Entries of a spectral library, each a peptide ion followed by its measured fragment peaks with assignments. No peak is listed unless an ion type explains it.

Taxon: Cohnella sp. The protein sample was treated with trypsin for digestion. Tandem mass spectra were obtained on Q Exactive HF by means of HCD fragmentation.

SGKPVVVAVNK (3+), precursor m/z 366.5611
"129.1026","100" <y1-H2O>
"130.0860","18" <y1-NH3>
"147.1126","30" <y1>
"244.1295","9" <y2-NH3>
"261.1553","39" <y2>
"296.1966","15" <int(PVV)>
"360.2234","28" <y3>
"431.2622","47" <y4>
"469.2757","55" <b5>
"530.3292","31" <y5>
"568.3451","50" <b6>
Confidence: 0.99